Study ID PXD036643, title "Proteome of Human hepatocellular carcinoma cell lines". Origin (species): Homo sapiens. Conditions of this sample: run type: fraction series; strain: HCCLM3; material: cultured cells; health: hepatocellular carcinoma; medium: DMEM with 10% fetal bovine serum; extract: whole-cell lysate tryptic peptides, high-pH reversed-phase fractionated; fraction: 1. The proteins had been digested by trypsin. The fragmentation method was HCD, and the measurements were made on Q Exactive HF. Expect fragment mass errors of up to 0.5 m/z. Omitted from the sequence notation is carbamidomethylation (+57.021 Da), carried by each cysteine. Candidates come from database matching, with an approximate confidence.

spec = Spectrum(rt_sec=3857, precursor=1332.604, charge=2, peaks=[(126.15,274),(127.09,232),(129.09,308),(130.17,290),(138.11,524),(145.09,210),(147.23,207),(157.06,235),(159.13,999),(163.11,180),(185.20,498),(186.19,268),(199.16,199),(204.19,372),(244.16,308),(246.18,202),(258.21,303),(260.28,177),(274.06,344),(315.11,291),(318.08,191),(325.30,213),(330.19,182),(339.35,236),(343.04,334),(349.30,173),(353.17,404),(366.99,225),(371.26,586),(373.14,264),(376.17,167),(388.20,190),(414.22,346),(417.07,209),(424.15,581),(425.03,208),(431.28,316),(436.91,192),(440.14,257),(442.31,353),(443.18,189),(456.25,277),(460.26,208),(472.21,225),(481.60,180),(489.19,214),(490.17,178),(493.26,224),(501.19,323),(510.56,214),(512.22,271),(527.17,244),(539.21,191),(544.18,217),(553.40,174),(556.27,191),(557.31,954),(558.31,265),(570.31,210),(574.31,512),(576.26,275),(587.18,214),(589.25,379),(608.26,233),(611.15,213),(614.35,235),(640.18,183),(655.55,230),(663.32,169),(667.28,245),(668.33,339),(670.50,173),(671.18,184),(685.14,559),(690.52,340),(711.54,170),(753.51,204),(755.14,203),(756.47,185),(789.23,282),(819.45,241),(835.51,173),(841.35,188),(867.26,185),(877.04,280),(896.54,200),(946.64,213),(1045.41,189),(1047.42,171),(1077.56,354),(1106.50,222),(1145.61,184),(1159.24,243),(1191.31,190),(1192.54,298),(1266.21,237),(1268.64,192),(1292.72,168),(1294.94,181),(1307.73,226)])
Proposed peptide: PSWADQVEEEGEDDKCVTSELLK (firm, 99%)
Modified residues: only the fixed ones; Monoisotopic mass: 2663.1909 Da; Intensity explained: 28%; Measured neutral mass: 2663.193 Da; Order not fixed by the main ion series: P1-S2, Q6-E12, K15-V17, S19-L21
Fragment annotation: [(129.09, "y1-H2O"), (147.23, "y1"), (159.13, "immonium W"), (185.20, "b2"), (260.28, "y2"), (353.17, "b3-H2O"), (371.26, "b3"), (442.31, "b4"), (539.21, "b5-H2O"), (557.31, "b5"), (558.31, "b5 isotope"), (589.25, "y5"), (667.28, "b6-H2O"), (668.33, "b6-NH3"), (690.52, "y6"), (756.47, "a7"), (896.54, "b8-NH3"), (1077.56, "y9"), (1192.54, "y10"), (1307.73, "y11")]